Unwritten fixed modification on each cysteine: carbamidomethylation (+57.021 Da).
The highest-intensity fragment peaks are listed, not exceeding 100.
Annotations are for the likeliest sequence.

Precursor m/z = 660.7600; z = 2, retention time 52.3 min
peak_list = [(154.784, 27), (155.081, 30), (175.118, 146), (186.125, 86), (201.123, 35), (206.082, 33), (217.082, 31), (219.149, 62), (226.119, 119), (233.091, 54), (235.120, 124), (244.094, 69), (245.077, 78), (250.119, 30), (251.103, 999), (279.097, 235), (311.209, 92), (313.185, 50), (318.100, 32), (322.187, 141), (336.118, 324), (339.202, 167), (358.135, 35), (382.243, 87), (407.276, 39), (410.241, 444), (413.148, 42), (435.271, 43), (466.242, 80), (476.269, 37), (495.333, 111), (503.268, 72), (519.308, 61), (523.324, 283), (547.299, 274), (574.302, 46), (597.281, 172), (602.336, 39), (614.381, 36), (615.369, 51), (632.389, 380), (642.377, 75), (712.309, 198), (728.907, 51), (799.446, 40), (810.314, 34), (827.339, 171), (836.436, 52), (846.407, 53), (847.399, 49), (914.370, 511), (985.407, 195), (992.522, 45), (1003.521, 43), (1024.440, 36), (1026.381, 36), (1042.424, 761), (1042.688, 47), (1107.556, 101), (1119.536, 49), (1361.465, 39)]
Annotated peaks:
175.118  y1
466.242  y3
597.281  y4
712.309  y5
827.339  y6
914.370  y7
985.407  y8
1042.424  y9
279.097  b2
336.118  b3
810.314  y6-NH3
251.103  a2
Best match: DYGASDDMYQR, 99%
Modifications: none
Formula: C54H77N15O22S
Error: -2.6 ppm
Share of listed intensity explained: 49%
Bonds covered: 8 of 10
Taxon: Ramazzottius varieornatus

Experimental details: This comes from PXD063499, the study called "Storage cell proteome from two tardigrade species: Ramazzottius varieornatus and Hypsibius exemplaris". Organisms in this study: Ramazzottius varieornatus and Hypsibius exemplaris. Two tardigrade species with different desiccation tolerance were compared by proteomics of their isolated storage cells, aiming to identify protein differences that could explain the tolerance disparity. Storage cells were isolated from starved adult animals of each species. Recorded for this sample: material: storage cells; treatment: starved 48 h. enzyme=trypsin. The mass spectrometer used was Orbitrap Exploris 480, with HCD as the fragmentation method.